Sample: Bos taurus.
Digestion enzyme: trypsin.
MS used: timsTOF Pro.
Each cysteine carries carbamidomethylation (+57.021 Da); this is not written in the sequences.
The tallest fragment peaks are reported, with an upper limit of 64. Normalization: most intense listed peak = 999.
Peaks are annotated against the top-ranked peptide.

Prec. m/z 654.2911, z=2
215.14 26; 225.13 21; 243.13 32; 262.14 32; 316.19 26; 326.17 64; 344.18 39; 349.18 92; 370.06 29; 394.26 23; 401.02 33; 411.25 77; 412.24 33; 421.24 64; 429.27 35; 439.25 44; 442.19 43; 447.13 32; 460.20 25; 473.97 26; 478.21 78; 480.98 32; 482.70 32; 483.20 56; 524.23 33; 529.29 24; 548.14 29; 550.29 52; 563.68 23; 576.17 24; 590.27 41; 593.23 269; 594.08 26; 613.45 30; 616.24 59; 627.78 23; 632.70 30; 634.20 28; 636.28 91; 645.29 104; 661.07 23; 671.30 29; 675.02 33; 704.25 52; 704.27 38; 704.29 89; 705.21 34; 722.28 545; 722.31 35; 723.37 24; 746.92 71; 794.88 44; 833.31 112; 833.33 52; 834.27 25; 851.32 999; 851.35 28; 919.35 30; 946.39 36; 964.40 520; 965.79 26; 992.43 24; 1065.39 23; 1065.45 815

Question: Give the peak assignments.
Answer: y2 +DK (262.14), y3 +S (349.18), y4 +E (478.21), y5 +D (593.23), y6 +E (722.28), y7 +E (851.32), y8 +L (964.40), y8^2 (482.70), y9 +T (1065.45), b2 +EL (243.13), b3 +T (344.18), y4-H2O (460.20), y6-H2O (704.27), y7-H2O (833.31), y8-H2O (946.39), y9-H2O^2 (524.23), b2-H2O (225.13), b3-H2O (326.17), b4-H2O (439.25), a2 (215.14), a3 (316.19), prec-H2O^2 (645.29), DESD internal (447.13)

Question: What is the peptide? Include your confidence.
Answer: ELTLEEDESDK
Assignment confidence: near certain

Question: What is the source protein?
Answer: NLR family pyrin domain containing 8 (NLRP8, E1BL33), residues 141 to 151.

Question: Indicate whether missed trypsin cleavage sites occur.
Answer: None present.

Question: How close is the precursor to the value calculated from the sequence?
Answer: The theoretical m/z is 654.2961, which gives an error of -7.6 ppm.